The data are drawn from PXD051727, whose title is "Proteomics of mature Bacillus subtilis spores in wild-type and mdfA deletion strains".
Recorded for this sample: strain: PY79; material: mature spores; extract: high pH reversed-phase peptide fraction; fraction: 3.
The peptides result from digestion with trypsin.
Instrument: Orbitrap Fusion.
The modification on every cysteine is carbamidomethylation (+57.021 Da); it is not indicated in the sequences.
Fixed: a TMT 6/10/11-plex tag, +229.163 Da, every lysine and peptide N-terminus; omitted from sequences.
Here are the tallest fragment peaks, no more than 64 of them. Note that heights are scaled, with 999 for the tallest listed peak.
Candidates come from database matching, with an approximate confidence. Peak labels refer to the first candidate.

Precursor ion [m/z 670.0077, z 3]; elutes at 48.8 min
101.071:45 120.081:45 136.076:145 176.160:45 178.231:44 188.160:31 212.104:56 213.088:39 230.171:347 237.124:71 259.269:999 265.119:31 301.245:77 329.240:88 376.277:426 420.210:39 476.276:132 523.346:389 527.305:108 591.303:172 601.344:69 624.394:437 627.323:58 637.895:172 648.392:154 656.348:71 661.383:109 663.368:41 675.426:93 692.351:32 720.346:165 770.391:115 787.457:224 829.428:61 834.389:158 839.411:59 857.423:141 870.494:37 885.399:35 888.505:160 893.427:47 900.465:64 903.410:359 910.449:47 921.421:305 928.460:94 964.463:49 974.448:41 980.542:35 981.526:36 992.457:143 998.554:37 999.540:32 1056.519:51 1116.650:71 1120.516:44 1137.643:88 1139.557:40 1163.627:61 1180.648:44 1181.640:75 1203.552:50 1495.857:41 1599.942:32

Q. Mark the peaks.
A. 101.071 immonium Q | 120.081 immonium F | 136.076 immonium Y | 230.171 whole tag | 237.124 int TY-CO | 265.119 int TY | 301.245 a1 | 329.240 b1 | 376.277 y1 | 476.276 b2 | 523.346 y2 | 527.305 b3-CH4SO | 591.303 b3 | 624.394 y3 | 656.348 b4-CH4SO | 692.351 a4 | 720.346 b4 | 770.391 b5-CH4SO | 787.457 y4 | 834.389 b5 | 857.423 b6-CH4SO | 870.494 y5-H2O | 888.505 y5 | 893.427 a6 | 903.410 b6-H2O | 921.421 b6 | 928.460 b7-CH4SO | 964.463 a7 | 974.448 b7-H2O | 992.457 b7 | 998.554 y6-H2O | 999.540 y6-NH3 | 1056.519 b8-CH4SO | 1120.516 b8 | 1203.552 b9-H2O

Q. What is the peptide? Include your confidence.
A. {"VM(ox)DENSAQTYTFK": "99%"}

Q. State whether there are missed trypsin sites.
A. Missed sites: 0.

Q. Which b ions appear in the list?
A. b1, b2, b3, b4, b5, b6, b7 and b8.

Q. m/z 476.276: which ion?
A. The signal at m/z 476.276 corresponds to b2, namely the first 2 residues (VM), charge 1+.